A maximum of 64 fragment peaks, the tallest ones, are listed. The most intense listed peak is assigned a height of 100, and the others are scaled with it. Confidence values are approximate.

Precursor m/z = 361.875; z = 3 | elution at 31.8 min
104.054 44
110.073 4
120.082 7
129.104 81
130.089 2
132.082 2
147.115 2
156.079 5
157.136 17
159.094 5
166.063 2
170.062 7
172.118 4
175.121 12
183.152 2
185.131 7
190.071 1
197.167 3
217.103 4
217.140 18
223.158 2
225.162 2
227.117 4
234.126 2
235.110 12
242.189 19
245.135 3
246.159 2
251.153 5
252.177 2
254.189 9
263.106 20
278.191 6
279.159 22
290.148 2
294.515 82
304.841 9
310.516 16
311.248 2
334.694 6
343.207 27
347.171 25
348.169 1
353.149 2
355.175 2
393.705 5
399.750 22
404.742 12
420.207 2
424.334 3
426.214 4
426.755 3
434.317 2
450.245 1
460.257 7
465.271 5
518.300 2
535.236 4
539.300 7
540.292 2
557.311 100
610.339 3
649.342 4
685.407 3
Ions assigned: {"104.054": "immonium M", "110.073": "immonium H", "129.104": "y_1-H2O", "130.089": "y_1-NH3", "147.115": "y_1", "157.136": "a_2", "185.131": "b_2", "393.705": "y_7^2", "450.245": "y_8^2", "518.300": "y_5", "649.342": "y_6"}
Peptide: AILHMAATQK (0.90)
Modifications: none
Chemical formula: C47H82N14O13S
Theoretical neutral mass: 1082.5906 Da
Matched intensity: 24%
Neutral mass: 1082.603 Da

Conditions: Conditions of this sample: material: bacterial cells; medium: meat simulation medium; time: exponential growth phase. Peptides were produced with trypsin as the protease. The mass spectrometer used was Q Exactive HF-X, with HCD as the fragmentation method.